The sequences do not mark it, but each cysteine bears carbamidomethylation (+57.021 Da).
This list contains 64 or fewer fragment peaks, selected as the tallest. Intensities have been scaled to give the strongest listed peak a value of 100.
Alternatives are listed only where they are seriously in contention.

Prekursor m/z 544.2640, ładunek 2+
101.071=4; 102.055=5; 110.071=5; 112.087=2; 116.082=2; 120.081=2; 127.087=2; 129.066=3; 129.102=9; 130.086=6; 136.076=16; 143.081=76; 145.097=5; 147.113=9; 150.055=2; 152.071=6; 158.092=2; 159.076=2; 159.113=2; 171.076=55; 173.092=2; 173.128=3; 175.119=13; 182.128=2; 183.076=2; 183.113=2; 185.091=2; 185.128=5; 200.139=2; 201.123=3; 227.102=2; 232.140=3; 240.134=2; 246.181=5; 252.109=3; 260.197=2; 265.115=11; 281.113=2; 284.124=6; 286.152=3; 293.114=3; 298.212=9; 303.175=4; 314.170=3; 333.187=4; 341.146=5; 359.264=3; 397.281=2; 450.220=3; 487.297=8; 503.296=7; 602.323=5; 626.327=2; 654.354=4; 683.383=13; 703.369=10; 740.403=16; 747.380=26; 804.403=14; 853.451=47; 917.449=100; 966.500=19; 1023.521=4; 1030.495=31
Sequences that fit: {"GP[Oxidation]P[Oxidation]GPM[Oxidation]GLTGR": 0.70, "GP[Oxidation]P[Oxidation]GP[Oxidation]MGLTGR": 0.20}
Explained peaks under the best match: {"y1": 175.119, "y2": 232.140, "y3": 333.187, "y5": 503.296, "y7": 747.380, "y8": 804.403, "y9": 917.449, "y10": 1030.495, "b2": 171.076, "b3": 284.124, "b4": 341.146, "y1-NH3": 158.092, "y7-CH4SO": 683.383, "y8-CH4SO": 740.403, "y9-CH4SO": 853.451, "y9-H2O^2+": 450.220, "y10-CH4SO": 966.500, "a2": 143.081, "internal TG": 159.076, "internal P[Oxidation]P[Oxidation]": 227.102, "imm. R-NH3": 112.087}

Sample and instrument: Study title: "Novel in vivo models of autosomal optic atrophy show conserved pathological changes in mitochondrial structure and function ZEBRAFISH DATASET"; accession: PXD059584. Sample from Danio rerio. Recorded for this sample: material: larval heads. The enzyme used for digestion was trypsin. The mass spectrometer used for acquisition was Q Exactive. Processing: isotope clusters collapsed and converted to charge 1; other peaks left as measured.